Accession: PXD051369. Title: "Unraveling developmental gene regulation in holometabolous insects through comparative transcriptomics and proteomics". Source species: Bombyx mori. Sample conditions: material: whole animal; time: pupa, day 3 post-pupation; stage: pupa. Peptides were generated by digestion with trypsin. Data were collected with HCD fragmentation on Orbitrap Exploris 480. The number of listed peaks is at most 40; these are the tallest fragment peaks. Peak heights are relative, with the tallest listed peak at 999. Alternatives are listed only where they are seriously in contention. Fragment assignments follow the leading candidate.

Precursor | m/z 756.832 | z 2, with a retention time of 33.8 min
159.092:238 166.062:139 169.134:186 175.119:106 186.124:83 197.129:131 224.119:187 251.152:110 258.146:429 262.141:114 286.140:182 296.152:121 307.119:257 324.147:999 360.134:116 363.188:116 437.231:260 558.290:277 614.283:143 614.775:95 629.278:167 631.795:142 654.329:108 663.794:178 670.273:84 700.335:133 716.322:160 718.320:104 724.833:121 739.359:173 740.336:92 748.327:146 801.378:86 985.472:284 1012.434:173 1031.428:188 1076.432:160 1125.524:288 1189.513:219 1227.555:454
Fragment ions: 262.141 = y2, 363.188 = y3, 718.320 = y6, 1076.432 = y9, 1189.513 = y10, 663.794 = y11++, 324.147 = b2, 437.231 = b3, 1012.434 = y9-CH4SO, 1125.524 = y10-CH4SO, 631.795 = y11-CH4SO++, 296.152 = a2, 724.833 = p-CH4SO++, 748.327 = p-NH3++, 159.092 = imm(W)
Rank 1: WHLNEDHM(ox)ATDK - 99%
PTMs: oxidation on M8
Chemical formula: C64H93N19O22S
Share of listed intensity explained: 44%
Order not shown by the fragments: N4-D6, H7-A9, D11-K12